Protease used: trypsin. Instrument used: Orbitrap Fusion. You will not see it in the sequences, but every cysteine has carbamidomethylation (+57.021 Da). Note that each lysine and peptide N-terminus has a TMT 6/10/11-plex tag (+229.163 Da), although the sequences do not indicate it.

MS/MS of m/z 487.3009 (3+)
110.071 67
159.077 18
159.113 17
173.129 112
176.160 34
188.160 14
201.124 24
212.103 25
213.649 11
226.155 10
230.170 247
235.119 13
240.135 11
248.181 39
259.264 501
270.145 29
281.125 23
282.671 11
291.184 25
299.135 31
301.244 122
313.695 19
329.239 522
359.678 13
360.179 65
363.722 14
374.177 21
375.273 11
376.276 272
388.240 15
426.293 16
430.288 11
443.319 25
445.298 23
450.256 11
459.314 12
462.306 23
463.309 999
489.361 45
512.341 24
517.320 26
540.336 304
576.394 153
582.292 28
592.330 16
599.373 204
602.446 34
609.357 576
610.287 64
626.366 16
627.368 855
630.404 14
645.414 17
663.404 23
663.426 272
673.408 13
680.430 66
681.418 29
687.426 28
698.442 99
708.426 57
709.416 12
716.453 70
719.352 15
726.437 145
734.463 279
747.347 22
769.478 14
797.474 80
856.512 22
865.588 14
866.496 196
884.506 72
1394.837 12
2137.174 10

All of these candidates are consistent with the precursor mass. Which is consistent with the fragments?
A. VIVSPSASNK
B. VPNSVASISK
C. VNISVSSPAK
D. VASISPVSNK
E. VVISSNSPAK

Answer: B

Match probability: 99%
Interpreted peaks: 376.28 -> y1 +K | 463.31 -> y2 +S | 576.39 -> y3 +I | 663.43 -> y4 +S | 734.46 -> y5 +A | 329.24 -> b1 +V | 426.29 -> b2 +P | 540.34 -> b3 +N | 627.37 -> b4 +S | 726.44 -> b5 +V | 797.47 -> b6 +A | 884.51 -> b7 +S | 445.30 -> y2-H2O | 645.41 -> y4-H2O | 716.45 -> y5-H2O | 609.36 -> b4-H2O | 708.43 -> b5-H2O | 709.42 -> b5-NH3 | 866.50 -> b7-H2O | 301.24 -> a1 | 512.34 -> a3 | 599.37 -> a4 | 698.44 -> a5 | 769.48 -> a6 | 856.51 -> a7 | 159.08 -> AS internal | 173.13 -> SI-CO internal | 201.12 -> SI internal | 212.10 -> PN internal | 281.13 -> PNS-H2O internal | 299.14 -> PNS internal | 230.17 -> cleaved tag